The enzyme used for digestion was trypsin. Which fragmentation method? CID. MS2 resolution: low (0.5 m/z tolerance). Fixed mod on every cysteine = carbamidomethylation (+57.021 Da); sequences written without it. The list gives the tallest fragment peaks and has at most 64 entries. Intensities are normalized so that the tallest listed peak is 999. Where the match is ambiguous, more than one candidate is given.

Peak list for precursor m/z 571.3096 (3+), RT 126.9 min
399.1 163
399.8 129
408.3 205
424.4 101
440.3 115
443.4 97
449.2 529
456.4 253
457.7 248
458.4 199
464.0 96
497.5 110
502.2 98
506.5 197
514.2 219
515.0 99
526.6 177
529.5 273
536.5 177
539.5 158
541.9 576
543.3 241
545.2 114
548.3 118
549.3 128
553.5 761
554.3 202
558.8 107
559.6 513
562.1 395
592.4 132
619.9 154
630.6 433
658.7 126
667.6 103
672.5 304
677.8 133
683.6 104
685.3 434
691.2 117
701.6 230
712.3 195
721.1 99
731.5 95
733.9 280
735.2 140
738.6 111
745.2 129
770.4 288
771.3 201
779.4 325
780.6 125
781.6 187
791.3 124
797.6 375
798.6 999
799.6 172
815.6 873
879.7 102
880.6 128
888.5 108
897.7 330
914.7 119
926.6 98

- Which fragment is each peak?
  529.5 y4, 630.6 y5 +T, 701.6 y6 +A, 815.6 y7 +N, 914.7 y8 +V, 456.4 b4, 798.6 b7 +NDL, 897.7 b8 +V, 506.5 b9^2 +N, 541.9 b10^2 +A, 592.4 b11^2 +T, 779.4 b14^2 +FQV, 553.5 b5-NH3, 685.3 y12^2 or b6, 554.3 b5-NH3+i, 799.6 b7+i

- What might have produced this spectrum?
  INDINDLVNATFQVK(+8.01) (almost certain)

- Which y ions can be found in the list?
  y4, y5, y6, y7 and y8.

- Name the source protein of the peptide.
  HTH-type transcriptional regulator SarR (sarR, Q7A2M3), residues 4 to 18.

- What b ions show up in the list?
  b4, b7, b8, b9, b10, b11 and b14.